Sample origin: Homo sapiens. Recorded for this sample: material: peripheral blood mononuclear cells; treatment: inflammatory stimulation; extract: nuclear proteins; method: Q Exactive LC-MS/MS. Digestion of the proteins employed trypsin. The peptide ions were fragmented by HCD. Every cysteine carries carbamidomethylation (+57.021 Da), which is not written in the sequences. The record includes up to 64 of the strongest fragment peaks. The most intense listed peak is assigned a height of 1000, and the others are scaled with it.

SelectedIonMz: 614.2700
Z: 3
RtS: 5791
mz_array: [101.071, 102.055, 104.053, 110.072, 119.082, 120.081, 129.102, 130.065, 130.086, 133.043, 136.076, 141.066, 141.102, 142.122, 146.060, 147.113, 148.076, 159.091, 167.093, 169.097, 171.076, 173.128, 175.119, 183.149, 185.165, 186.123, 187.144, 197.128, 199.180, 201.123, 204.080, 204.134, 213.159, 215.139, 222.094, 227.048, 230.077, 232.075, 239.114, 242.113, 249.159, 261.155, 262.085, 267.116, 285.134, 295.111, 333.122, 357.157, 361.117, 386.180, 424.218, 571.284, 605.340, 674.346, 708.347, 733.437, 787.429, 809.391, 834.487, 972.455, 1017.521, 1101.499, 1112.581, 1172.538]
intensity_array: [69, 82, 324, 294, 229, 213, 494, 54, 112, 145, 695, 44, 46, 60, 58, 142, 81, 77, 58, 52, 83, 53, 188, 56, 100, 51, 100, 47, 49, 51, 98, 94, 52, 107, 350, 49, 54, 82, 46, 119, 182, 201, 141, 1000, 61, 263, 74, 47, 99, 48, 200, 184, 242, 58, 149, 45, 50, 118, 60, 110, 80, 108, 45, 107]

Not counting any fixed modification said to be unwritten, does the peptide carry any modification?
No, none.

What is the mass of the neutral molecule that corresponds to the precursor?
Mass (neutral) 1839.788 Da, computed as (m/z − 1.00728) × 3.

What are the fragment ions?
y1 at 147.11; y2 at 204.13; y3 at 261.16; y4 at 424.22; y5 at 571.28; y6 at 708.35; y7 at 809.39; y8 at 972.46; y9 at 1101.50; y10 at 1172.54; b2 at 295.11; y1-H2O at 129.10; y1-NH3 at 130.09; y2-H2O at 186.12; a2 at 267.12; IT-CO internal at 187.14; IT-H2O internal at 197.13; CA-CO internal at 204.08; IT internal at 215.14; CA internal at 232.08; TH internal at 239.11; TC internal at 262.09; HF internal at 285.13; TCA internal at 333.12; CAE internal at 361.12; THF internal at 386.18; E immonium at 102.06; M immonium at 104.05; H immonium at 110.07; F immonium at 120.08; C(cam) immonium at 133.04; Y immonium at 136.08

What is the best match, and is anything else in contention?
MYITCAEYTHFYGGK
Posterior probability: 0.99

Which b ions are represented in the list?
b2.

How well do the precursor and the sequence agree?
The theoretical m/z is 614.2726, which gives an error of -4.3 ppm.

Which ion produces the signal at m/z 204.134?
Peak at m/z 204.134, assigned y2: the last 2 residues (GK), charge 1+.